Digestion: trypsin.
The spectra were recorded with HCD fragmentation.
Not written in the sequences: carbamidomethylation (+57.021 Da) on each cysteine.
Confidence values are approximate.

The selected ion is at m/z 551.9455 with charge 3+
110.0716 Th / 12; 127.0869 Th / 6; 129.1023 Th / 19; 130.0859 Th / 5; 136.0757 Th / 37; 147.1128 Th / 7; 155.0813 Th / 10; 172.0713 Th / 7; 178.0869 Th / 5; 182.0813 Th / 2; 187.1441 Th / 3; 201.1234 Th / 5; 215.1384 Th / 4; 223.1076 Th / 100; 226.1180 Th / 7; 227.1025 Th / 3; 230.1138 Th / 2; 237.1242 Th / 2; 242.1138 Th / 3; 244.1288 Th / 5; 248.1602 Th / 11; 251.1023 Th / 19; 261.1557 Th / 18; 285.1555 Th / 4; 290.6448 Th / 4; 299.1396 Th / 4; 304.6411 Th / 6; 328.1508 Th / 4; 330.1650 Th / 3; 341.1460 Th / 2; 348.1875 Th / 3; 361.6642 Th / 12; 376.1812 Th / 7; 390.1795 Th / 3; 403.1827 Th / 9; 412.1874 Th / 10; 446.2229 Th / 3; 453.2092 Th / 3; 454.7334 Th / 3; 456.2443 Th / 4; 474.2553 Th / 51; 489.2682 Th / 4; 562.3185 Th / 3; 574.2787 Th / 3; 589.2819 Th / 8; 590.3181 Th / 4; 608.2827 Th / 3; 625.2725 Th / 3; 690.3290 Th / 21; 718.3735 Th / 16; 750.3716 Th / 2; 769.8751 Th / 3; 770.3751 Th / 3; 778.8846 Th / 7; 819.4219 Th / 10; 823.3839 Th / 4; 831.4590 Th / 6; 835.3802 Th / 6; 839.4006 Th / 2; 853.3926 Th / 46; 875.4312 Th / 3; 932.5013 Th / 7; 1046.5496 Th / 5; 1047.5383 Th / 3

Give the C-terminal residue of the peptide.
K (lysine).

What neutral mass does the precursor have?
The value is 1652.815 Da, the product of (m/z − 1.00728) and 3.

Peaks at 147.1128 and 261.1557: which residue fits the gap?
A gap of 114.0429 fits asparagine (N), residue mass 114.0429.

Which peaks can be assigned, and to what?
{"H immonium": 110.0716, "a_2": 127.0869, "y_1-18": 129.1023, "y_1-17": 130.0859, "y_1": 147.1128, "b_2": 155.0813, "internal-GAT": 230.1138, "b_3": 242.1138, "y_2-17": 244.1288, "y_2": 261.1557, "b_4": 299.1396, "b_7^2+": 304.6411, "internal-TLD": 330.1650, "b_8^2+": 361.6642, "y_3": 376.1812, "b_9-18^2+": 403.1827, "b_9^2+": 412.1874, "b_6-18": 453.2092, "y_4": 489.2682, "b_13-18^2+": 574.2787, "y_5": 590.3181, "b_7": 608.2827, "y_7": 718.3735, "y_15^2+": 750.3716, "y_16-18^2+": 769.8751, "y_16-17^2+": 770.3751, "y_16^2+": 778.8846, "y_8": 831.4590, "y_9": 932.5013, "y_10": 1046.5496}

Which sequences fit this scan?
{"PGSGATHNTLGATLDNK": "almost certain"}